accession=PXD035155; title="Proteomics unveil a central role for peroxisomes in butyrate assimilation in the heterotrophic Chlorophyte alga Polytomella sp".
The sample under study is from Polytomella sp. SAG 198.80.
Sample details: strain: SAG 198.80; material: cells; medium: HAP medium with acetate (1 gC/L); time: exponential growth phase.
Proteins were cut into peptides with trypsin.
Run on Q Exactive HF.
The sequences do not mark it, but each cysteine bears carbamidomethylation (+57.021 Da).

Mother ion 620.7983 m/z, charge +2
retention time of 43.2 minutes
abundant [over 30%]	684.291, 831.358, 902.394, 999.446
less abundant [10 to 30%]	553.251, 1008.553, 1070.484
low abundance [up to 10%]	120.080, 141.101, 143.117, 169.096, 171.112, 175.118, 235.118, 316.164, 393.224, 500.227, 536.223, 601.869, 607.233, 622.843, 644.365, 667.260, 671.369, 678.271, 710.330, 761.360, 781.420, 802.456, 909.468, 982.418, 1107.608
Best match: GIAPAFMCAFR
P(correct): 99%
Alternative assignments: none in contention
Modified residues: only the fixed ones
Calculated mass: 1239.5893 Da
Mass error: -5.8 ppm
Share of listed intensity explained: 89%
Bond coverage: 8 of 10
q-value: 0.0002
From protein: H(+)-exporting diphosphatase (PPAR00522_LOCUS9440, A0A6U0VPJ2)
Measured neutral mass: 1239.582 Da
Peak assignments: Imm-F 120.080, internal AP-CO 141.101, a_2+ 143.117, internal AP 169.096, b_2+ 171.112, y_1+ 175.118, internal PAF 316.164, y_3+ 393.224, y_8++ 500.227, y_4-NH3+ 536.223, y_4+ 553.251, internal PAFMC 607.233, y_5-NH3+ 667.260, internal PAFMCA 678.271, y_5+ 684.291, y_6+ 831.358, y_7+ 902.394, y_8-NH3+ 982.418, y_8+ 999.446, y_9+ 1070.484